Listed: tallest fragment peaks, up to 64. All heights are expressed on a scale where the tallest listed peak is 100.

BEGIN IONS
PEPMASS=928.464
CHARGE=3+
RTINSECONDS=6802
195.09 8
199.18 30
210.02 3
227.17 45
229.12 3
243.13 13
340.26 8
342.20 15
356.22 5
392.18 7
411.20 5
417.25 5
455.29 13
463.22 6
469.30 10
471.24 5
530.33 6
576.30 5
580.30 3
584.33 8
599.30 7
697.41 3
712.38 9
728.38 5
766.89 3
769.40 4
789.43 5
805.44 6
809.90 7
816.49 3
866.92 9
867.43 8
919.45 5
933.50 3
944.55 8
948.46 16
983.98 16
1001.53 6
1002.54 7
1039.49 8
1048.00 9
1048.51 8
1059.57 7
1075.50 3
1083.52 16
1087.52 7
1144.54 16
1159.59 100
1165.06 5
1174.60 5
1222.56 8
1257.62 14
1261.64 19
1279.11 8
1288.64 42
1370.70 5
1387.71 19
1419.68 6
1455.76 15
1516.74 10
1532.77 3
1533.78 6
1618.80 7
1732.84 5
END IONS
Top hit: LLLDYAQAYNSGNVSDDQASKLIER, 0.99
Theoretical neutral mass: 2782.3774 Da
Share of listed intensity explained: 43%
Bond coverage: 16 of 24
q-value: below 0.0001
Observed mass: 2782.370 Da
Stretches of unproven order: S11-V14, A19-K21, I23-R25
Matched peaks: a2 (199.18) | b2 (227.17) | b3 (340.26) | internal-LLD (342.20) | internal-LIE (356.22) | internal-LDY (392.18) | y3 (417.25) | b4 (455.29) | internal-LDYA (463.22) | y4 (530.33) | y15++ (809.90) | y7 (816.49) | y16++ (866.92) | y8 (944.55) | y17++ (948.46) | y18++ (983.98) | y19-NH3++ (1039.49) | y19++ (1048.00) | y9 (1059.57) | y20++ (1083.52) | y21++ (1165.06) | y10 (1174.60) | y22++ (1222.56) | y11 (1261.64) | y23++ (1279.11) | y15 (1618.80) | y16 (1732.84)

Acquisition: Sample organism: Pseudomonas aeruginosa PAO1. Sample details: strain: PAO1; material: cell lysate; medium: iron-starvation medium. The digesting enzyme was trypsin. Instrument used: Q Exactive.